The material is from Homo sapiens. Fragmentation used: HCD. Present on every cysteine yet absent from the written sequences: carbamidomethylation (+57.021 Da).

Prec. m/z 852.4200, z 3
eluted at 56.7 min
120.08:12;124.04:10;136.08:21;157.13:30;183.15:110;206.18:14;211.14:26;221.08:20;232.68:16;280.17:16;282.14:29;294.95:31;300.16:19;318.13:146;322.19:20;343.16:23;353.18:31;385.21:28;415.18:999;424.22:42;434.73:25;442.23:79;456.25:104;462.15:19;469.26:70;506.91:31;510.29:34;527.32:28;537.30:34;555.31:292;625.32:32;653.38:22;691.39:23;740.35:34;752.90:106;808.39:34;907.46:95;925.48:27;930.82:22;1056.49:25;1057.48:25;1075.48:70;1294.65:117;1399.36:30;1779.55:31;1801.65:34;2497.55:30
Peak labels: 120.08 imm F, 183.15 internal-LP-28, 211.14 internal-LP, 221.08 y2, 282.14 b3-18, 300.16 b3, 318.13 y3, 353.18 b4-18, 415.18 y4, 424.22 b5-18, 442.23 b5, 527.32 a6, 537.30 b6-18, 555.31 b6, 625.32 y6, 740.35 y7, 1057.48 y10-18, 1075.48 y10
Putative peptide: EAVAALPPDVTTQSVMGFDPLPPSD picked at isotope +1 0.90
Modified residues: none
Elemental formula: C113H176N26O39S
Explained intensity: 65%
Bonds covered: 9 of 24
Source protein: Ribosome quality control complex subunit TCF25 (TCF25, Q9BQ70)
Precursor neutral mass: 2554.238 Da (M+1 peak)
Order not fixed by the main ion series: E1-V3, P7-V15, M16-F18, P20-L21, S24-D25